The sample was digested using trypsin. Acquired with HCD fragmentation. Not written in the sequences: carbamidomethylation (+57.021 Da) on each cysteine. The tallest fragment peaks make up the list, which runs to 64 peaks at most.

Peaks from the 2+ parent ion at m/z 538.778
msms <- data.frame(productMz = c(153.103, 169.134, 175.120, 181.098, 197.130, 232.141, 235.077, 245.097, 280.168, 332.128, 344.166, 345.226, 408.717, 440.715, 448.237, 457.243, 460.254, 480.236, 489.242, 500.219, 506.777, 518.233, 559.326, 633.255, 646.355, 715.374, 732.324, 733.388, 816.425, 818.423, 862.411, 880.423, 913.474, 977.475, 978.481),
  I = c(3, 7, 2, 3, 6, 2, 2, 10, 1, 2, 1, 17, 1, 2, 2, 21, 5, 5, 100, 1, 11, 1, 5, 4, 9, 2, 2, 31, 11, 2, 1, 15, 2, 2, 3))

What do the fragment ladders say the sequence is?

From precursor m/z 538.778 and charge 2+, the neutral mass comes to 1075.541 Da.

The y ions, taken from the C-terminus, build up from water plus a proton (19.018):
y1 175.120: +156.102 = R
y2 232.141: +57.021 = G
y3 345.226: +113.085 = L/I
y4 460.254: +115.028 = D
y5 559.326: +99.072 = V
y6 646.355: +87.029 = S
y7 733.388: +87.033 = S
y8 880.423: +147.035 = M(+15.99)
y9 977.475: +97.052 = P
From the end of the y ladder to the whole peptide (MH+): 99.07 = V

The b series is read from the N-terminus and starts from a proton (1.007):
b2 197.130: +196.123 = possibly P + V (order not shown)
b3 344.166: +147.036 = M(+15.99)
b5 518.233: +174.067 = perhaps S + S
b7 732.324: +214.091 = possibly D + V (order not shown)
Last b ion to whole peptide (MH+, less water): 326.21 = a gap, not read here

Spectrum assigned to VPM[Oxidation]SSVDLGR (calc. 1075.533 Da). The steps do not tell L from I, so the letters chosen there are not shown by the ladders.

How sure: high
Assigned peaks:
175.120,y1
232.141,y2
345.226,y3
460.254,y4
559.326,y5
280.168,y5^2
646.355,y6
733.388,y7
880.423,y8
440.715,y8^2
977.475,y9
489.242,y9^2
197.130,b2
344.166,b3
518.233,b5
732.324,b7
715.374,y7-H2O
816.425,y8-CH4SO
862.411,y8-H2O
408.717,y8-CH4SO^2
913.474,y9-CH4SO
457.243,y9-CH4SO^2
480.236,y9-H2O^2
500.219,b5-H2O
169.134,a2
506.777,p-CH4SO^2
235.077,internal-M[Oxidation]S
245.097,internal-PM[Oxidation]
332.128,internal-PM[Oxidation]S
633.255,internal-PM[Oxidation]SSVD